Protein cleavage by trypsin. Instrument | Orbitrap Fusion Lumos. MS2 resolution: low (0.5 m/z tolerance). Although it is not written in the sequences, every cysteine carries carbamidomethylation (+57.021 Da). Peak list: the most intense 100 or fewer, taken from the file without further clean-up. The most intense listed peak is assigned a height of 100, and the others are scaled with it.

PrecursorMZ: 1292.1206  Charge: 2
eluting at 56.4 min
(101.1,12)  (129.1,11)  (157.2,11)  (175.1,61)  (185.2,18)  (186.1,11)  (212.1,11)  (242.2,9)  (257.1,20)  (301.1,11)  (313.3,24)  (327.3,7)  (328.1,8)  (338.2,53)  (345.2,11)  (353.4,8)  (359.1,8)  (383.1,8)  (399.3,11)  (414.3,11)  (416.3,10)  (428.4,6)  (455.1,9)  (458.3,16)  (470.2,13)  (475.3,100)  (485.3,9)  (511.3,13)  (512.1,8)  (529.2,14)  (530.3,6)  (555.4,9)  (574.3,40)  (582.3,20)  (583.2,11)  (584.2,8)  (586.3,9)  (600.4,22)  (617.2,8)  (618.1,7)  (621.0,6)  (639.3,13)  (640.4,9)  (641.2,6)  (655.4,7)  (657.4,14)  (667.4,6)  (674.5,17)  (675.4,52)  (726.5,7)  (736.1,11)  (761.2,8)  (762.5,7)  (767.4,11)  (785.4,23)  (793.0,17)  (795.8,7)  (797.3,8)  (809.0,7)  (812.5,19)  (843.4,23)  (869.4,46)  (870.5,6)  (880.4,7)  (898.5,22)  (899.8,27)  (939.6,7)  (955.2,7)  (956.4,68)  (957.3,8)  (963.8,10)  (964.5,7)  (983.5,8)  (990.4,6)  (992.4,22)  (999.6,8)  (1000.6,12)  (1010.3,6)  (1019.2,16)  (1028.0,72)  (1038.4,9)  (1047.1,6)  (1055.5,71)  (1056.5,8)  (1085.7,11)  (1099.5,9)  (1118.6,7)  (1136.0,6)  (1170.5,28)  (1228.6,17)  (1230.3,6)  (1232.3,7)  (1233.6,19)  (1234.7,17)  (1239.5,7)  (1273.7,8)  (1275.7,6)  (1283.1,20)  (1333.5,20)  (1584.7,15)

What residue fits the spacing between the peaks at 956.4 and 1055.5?
The two peaks differ by 99.1; this matches valine (V), residue mass 99.1.

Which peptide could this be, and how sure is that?
ALQTDAGQLTGGHYDVSGHTVHYR, 0.99

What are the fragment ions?
175.1 is y1 +R | 338.2 is y2 +Y | 475.3 is y3 +H | 574.3 is y4 +V | 675.4 is y5 +T | 812.5 is y6 +H | 869.4 is y7 +G | 956.4 is y8 +S | 1055.5 is y9 +V | 1170.5 is y10 +D | 1333.5 is y11 +Y | 736.1 is y12++ +H | 1584.7 is y14 +GG | 793.0 is y14++ | 843.4 is y15++ +T | 992.4 is y18++ +GQL | 1028.0 is y19++ +A | 1085.7 is y20++ +D | 1136.0 is y21++ +T | 185.2 is b2 +AL | 313.3 is b3 +Q | 414.3 is b4 +T | 529.2 is b5 +D | 600.4 is b6 +A | 785.4 is b8 +GQ | 898.5 is b9 +L | 999.6 is b10 +T | 458.3 is y3-NH3 | 939.6 is y8-NH3 | 1019.2 is y19-H2O++ | 511.3 is b5-H2O | 582.3 is b6-H2O | 639.3 is b7-H2O | 767.4 is b8-H2O | 880.4 is b9-H2O | 1233.6 is b13-NH3 | 157.2 is a2 | 657.4 is b7 or y5-H2O | 1283.1 is precursor-H2O++ | 530.3 is b5 iso1 | 957.3 is y8 iso1 | 1234.7 is b13-NH3 iso1

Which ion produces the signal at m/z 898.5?
What appears at m/z 898.5 is b9, namely the first 9 residues (ALQTDAGQL), charge 1+.

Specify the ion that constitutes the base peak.
Ion y3 is the peak at m/z 475.3: the last 3 residues (HYR), charge 1+.